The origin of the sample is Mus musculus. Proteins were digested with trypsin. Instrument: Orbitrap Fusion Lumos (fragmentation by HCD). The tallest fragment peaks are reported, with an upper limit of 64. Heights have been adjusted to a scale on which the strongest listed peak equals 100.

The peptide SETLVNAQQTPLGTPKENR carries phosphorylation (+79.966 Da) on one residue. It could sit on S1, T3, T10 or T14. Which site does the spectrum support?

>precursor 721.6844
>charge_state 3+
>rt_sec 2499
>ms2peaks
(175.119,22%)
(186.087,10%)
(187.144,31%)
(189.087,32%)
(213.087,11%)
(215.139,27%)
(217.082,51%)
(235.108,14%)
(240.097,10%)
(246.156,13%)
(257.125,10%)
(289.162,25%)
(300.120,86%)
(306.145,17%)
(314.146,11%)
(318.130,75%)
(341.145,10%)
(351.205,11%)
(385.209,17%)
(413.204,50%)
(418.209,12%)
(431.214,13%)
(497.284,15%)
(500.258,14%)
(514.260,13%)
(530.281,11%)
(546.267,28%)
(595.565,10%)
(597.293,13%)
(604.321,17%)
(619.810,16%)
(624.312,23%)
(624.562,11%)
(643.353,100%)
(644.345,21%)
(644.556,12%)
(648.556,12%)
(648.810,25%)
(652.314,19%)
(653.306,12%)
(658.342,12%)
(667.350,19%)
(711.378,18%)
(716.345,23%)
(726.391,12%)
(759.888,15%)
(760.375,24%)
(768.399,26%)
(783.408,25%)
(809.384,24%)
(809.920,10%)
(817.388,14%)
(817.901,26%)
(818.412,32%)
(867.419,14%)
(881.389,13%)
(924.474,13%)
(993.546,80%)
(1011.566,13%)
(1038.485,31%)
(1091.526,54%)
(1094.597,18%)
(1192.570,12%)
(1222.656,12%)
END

It is T14, and not T10, that fits y9^2+ at 546.267, y7 at 881.389 and y9 at 1091.526. Ion evidence (b3 at 318.130, y9^2+ at 546.267 and y9 at 1091.526) fits T14, not T3. Take b2 at 217.082, b3 at 318.130 and y9 at 1091.526: this evidence fits T14 and not S1. It sits on T14: SETLVNAQQTPLGT[+79.9663]PKENR.

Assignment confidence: 0.90
Identified fragments: 175.119 y1, 289.162 y2, 418.209 y3, 643.353 y5, 881.389 y7, 1091.526 y9, 546.267 y9^2+, 1192.570 y10, 760.375 y13^2+, 817.388 y14^2+, 217.082 b2, 318.130 b3, 431.214 b4, 530.281 b5, 726.391 y6-H3PO4, 783.408 y7-H3PO4, 993.546 y9-H3PO4, 1094.597 y10-H3PO4, 1222.656 y11-H3PO4, 711.378 y13-H3PO4^2+, 768.399 y14-H3PO4^2+, 300.120 b3-H2O, 413.204 b4-H2O, 189.087 a2, 186.087 int(NA), 187.144 int(TL-CO), 215.139 int(TL), 257.125 int(QQ), 314.146 int(NAQ)